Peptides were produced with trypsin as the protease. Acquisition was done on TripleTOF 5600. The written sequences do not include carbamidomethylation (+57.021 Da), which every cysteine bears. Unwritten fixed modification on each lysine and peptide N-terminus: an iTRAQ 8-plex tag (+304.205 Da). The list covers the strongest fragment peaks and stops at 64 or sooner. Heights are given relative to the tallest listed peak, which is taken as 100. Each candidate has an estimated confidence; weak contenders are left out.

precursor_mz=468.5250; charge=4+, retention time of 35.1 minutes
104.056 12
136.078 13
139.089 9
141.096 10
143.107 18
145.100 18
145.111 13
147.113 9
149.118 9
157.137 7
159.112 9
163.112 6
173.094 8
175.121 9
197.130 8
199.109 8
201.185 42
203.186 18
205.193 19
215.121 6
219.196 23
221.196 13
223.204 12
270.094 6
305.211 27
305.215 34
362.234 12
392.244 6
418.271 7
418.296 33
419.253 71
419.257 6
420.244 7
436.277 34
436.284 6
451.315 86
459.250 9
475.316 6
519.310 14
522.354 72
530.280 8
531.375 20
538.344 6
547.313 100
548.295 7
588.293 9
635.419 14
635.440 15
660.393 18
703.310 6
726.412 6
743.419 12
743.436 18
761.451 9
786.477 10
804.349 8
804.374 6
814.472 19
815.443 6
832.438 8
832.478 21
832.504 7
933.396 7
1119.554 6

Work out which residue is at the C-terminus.
Lysine (K)

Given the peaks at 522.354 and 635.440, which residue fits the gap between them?
A difference of 113.086 is observed; it matches leucine or isoleucine (L/I), residue mass 113.084.

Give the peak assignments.
451.315,y1 +K
522.354,y2 +A
635.440,y3 +L
419.257,b1 +N
547.313,b2 +Q
660.393,b3 +L
761.451,b4 +T
832.478,b5 +A
530.280,b2-NH3
743.436,b4-H2O
814.472,b5-H2O
815.443,b5-NH3
519.310,a2
305.211,cleaved tag

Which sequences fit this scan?
NQLTAMSSVLAK
Confidence: almost certain
Alternative assignments: none

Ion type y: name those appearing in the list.
y1, y2 and y3.

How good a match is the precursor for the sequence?
-5.3 ppm, based on a calculated m/z of 468.5275.

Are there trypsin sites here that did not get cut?
No missed sites.

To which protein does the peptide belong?
Eukaryotic translation initiation factor 3 subunit A (EIF3A, A0ABI7WQT7), residues 521 to 532.